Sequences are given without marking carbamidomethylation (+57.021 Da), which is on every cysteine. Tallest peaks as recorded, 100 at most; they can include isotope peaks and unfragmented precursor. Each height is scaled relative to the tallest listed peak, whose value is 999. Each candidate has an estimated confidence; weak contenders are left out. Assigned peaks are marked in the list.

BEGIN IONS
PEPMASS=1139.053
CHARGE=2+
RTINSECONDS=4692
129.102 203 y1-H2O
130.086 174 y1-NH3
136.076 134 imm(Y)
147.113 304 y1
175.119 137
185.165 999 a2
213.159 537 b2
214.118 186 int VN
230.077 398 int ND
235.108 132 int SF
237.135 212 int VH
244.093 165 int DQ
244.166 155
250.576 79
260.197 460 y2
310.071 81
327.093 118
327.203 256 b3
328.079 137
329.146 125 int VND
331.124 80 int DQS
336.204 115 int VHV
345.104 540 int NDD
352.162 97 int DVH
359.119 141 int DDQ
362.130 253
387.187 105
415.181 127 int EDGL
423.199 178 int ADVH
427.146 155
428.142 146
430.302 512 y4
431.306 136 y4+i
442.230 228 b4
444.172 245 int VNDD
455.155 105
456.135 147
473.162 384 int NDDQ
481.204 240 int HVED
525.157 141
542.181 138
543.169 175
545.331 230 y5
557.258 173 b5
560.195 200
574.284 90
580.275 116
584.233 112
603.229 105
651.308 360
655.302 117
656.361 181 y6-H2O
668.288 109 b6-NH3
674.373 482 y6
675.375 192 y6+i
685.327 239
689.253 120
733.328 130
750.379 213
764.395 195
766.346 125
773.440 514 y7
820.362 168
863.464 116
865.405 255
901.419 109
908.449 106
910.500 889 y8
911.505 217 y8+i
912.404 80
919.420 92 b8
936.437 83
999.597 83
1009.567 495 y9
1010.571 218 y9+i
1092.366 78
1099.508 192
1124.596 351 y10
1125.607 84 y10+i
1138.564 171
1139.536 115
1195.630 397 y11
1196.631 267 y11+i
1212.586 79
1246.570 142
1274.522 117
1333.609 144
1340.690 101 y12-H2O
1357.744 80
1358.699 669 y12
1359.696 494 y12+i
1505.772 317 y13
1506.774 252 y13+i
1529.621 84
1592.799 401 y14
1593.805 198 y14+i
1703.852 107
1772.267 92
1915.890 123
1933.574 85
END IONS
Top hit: IVNDDQSFYADVHVEDGLIK
Confidence: confident
Mods: none; Chemical formula: C101H153N25O35; Monoisotopic mass: 2276.0961 Da; Share of listed intensity explained: 68%; Organism: Homo sapiens; Order taken from the database: I1-V2, G17-L18

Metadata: Sample source (organism): Homo sapiens. Conditions of this sample: clinical group: histologically normal; time: fetal; material: brain; extract: basic reversed-phase peptide fractionation; method: basic reversed-phase fractionation, LTQ Orbitrap Elite; fraction: 02. Proteins were subjected to digestion with trypsin. MS/MS fragmentation: HCD.